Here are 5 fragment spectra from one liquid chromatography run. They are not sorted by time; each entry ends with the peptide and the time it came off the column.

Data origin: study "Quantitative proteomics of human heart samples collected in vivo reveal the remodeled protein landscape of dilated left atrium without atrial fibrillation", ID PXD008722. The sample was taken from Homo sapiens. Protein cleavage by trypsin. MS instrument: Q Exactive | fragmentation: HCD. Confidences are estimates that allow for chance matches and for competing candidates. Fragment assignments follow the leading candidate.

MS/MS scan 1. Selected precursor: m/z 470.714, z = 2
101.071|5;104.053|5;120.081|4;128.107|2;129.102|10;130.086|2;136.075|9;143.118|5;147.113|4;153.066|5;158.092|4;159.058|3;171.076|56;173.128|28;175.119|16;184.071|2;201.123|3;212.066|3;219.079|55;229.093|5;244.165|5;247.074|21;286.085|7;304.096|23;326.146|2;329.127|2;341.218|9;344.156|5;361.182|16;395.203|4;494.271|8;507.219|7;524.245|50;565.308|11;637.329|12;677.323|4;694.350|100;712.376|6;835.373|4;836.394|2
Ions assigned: 175.119 y1 +R | 361.182 y3 +GE | 524.245 y4 +Y | 637.329 y5 +L | 694.350 y6 +G | 247.074 b2 +N(+0.98)M | 304.096 b3 +G | 158.092 y1-NH3 | 344.156 y3-NH3 | 507.219 y4-NH3 | 677.323 y6-NH3 | 286.085 b3-H2O | 219.079 a2 | 104.053 imm. M | 136.075 imm. Y
Top candidate: N(+0.98)MGLYGER, very high, 99%
RT: 26.3 min

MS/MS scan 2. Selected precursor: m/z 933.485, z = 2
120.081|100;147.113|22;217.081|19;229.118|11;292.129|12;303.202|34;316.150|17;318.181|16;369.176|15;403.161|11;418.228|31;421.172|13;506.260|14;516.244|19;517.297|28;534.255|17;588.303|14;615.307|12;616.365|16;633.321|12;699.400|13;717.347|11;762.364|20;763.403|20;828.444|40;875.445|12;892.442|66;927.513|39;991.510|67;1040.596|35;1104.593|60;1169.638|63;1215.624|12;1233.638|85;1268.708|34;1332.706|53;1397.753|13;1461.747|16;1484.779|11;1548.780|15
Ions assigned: 147.113 y1 +K | 303.202 y3 +GV | 418.228 y4 +D | 517.297 y5 +V | 616.365 y6 +V | 763.403 y7 +M(+15.99) | 892.442 y8 +Q(+0.98) | 991.510 y9 +V | 1104.593 y10 +L | 1233.638 y11 +E | 1332.706 y12 +V | 1461.747 y13 +E | 1548.780 y14 +S | 318.181 b3 +LGF | 534.255 b5 +SE | 633.321 b6 +V | 762.364 b7 +E | 875.445 b8 +L | 699.400 y7-CH4SO | 828.444 y8-CH4SO | 927.513 y9-CH4SO | 1040.596 y10-CH4SO | 1169.638 y11-CH4SO | 1215.624 y11-H2O | 1268.708 y12-CH4SO | 1397.753 y13-CH4SO | 1484.779 y14-CH4SO | 516.244 b5-H2O | 615.307 b6-H2O | 506.260 a5 | 217.081 internal SE | 229.118 internal EV | 292.129 internal GFS | 316.150 internal SEV | 421.172 internal GFSE | 120.081 imm. F
Top candidate: LGFSEVELVQ(+0.98)M(+15.99)VVDGVK, very high, 99%
RT: 57.7 min

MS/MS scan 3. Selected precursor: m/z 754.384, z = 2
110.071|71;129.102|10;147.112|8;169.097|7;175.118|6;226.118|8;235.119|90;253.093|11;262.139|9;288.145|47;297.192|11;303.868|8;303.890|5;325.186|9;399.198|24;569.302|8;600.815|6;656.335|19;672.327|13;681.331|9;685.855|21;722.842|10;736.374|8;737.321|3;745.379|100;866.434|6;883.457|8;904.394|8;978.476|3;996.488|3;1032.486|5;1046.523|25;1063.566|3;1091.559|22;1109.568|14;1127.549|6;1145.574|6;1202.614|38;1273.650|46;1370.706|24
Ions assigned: 147.112 y1 +K | 262.139 y2 +N(+0.98) | 399.198 y3 +H | 569.302 y5 +GL | 656.335 y6 +S | 883.457 y8 +QV | 1046.523 y9 +Y | 1202.614 y11 +GV | 1273.650 y12 +A | 1370.706 y13 +P | 685.855 y13^2 | 235.119 b2 +HP | 996.488 b10 | 1109.568 b11 +L | 681.331 b13^2 +HN(+0.98) | 129.102 y1-H2O | 866.434 y8-NH3 | 288.145 b3-H2O | 978.476 b10-H2O | 1091.559 b11-H2O | 672.327 b13-H2O^2 | 745.379 precursor-H2O^2 | 169.097 internal PA | 226.118 internal PAG | 253.093 internal HN(+0.98) | 325.186 internal PAGV | 110.071 imm. H
Top candidate: HPAGVYQVSGLHN(+0.98)K, very high, 99%
RT: 18.9 min

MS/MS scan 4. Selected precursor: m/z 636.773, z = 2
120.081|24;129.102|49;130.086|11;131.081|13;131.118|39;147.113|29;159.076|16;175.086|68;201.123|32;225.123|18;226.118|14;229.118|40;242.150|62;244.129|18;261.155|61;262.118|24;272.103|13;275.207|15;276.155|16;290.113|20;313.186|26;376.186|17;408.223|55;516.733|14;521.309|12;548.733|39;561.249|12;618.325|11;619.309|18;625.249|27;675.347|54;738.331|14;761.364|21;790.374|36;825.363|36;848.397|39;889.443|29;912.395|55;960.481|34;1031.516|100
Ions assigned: 147.113 y1 +K | 276.155 y2 +E | 625.249 y5 +SM(+15.99)D | 738.331 y6 +L | 825.363 y7 +S | 912.395 y8 +S | 159.076 b2 +AS | 129.102 y1-H2O | 130.086 y1-NH3 | 561.249 y5-CH4SO | 761.364 y7-CH4SO | 848.397 y8-CH4SO | 548.733 y9-H2O^2 | 131.081 a2
Top candidate: ASW(+15.99)SSLSM(+15.99)DEK, high, 90%
RT: 18.7 min

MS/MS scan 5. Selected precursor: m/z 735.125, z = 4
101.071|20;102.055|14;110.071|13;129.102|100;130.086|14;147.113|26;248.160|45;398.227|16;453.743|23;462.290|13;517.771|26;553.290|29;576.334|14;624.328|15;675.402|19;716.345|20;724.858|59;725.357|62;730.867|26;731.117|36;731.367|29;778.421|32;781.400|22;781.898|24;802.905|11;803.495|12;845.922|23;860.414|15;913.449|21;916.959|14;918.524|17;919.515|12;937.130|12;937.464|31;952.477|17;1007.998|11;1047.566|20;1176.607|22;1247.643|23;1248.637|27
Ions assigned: 147.113 y1 +K | 248.160 y2 +T | 462.290 y4 +TL | 576.334 y5 +N | 675.402 y6 +V | 803.495 y7 +K | 918.524 y8 +D | 1047.566 y9 +E | 1176.607 y10 +E | 1247.643 y11 +A | 624.328 y11^2 | 802.905 y14^2 +DLQ(+0.98) | 860.414 y15^2 +D | 916.959 y16^2 +L | 952.477 y17^2 +A | 913.449 y24^3 | 937.130 y25^3 +A | 778.421 b7 | 453.743 b8^2 +Q | 517.771 b9^2 +Q | 553.290 b10^2 +A | 724.858 b13^2 +LDD | 781.400 b14^2 +L | 845.922 b15^2 +Q(+0.98) | 129.102 y1-H2O | 130.086 y1-NH3 | 1007.998 y18-NH3^2 | 716.345 b13-NH3^2 | 730.867 precursor-NH3^4 | 101.071 imm. Q | 102.055 imm. E | 110.071 imm. H | 725.357 b13^2 13C | 731.117 precursor-NH3^4 13C | 731.367 precursor-NH3^4 13C2 | 781.898 b14^2 13C | 937.464 y25^3 13C | 1248.637 y11 13C
Top candidate: KALQEAHQQALDDLQ(+0.98)AEEDKVNTLTK, very high, 98%
RT: 44.1 min